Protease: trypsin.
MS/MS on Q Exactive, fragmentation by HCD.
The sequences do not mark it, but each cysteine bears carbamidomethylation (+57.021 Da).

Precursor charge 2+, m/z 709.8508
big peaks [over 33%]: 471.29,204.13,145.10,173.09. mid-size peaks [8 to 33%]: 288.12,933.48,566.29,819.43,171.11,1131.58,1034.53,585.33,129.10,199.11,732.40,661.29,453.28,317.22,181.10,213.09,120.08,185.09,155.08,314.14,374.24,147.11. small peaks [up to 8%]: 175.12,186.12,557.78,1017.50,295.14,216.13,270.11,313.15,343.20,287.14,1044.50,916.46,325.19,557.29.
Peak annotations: 147.11: y1 +K, 204.13: y2 +G, 317.22: y3 +I, 374.24: y4 +G, 471.29: y5 +P, 585.33: y6 +N, 732.40: y7 +F, 819.43: y8 +S, 933.48: y9 +N, 1034.53: y10 +T, 1131.58: y11 +P, 566.29: y11(2+), 173.09: b2 +TA, 288.12: b3 +D, 129.10: y1-H2O, 186.12: y2-H2O, 916.46: y9-NH3, 1017.50: y10-NH3, 557.29: y11-H2O(2+), 557.78: y11-NH3(2+), 155.08: b2-H2O, 270.11: b3-H2O, 145.10: a2, 171.11: int. GI, 181.10: int. PT-H2O, 185.09: int. DP-CO, 199.11: int. PT, 213.09: int. DP, 295.14: int. PTN-H2O, 313.15: int. PTN, 314.14: int. DPT, 325.19: int. PGIG, 661.29: int. PTNSFN, 120.08: immonium F
Ranked matches:
  TADPTNSFNPGIGK [0.99]
PTMs: none; Elemental formula: C61H95N17O22; Intensity explained: 94%; Cleavages seen: 12 of 13; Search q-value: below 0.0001; Neutral mass: 1417.687 Da